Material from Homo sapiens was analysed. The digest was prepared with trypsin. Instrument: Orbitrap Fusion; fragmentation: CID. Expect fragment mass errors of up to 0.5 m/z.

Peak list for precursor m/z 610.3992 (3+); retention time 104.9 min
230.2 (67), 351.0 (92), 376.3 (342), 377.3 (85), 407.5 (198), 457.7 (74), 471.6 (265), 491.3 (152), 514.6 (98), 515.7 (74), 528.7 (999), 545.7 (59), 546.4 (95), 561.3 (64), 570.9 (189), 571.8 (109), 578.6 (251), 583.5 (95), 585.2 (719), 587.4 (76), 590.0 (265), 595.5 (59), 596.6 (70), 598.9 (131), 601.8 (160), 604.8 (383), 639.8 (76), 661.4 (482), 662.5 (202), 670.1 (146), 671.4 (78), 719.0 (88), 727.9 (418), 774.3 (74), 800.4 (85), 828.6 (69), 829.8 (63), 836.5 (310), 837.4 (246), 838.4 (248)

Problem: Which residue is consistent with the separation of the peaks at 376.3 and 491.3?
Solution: Subtraction gives 115.0, which matches the residue mass of aspartate (D) (115.0).

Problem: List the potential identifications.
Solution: (tmt)-K(tmt)LLQNIGIDK(tmt)
Reliability: confident, 99%
Next best: none

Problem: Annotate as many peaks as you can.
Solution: {"b2^2": 351.0, "y1": 376.3, "y1 13C": 377.3, "b3^2": 407.5, "b4^2": 471.6, "y2": 491.3, "b5^2": 528.7, "b6^2": 585.2, "y4": 661.4, "y4 13C": 662.5, "b8^2": 670.1, "b9^2": 727.9}

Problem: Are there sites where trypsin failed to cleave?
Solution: Yes: after K1 (1 in all).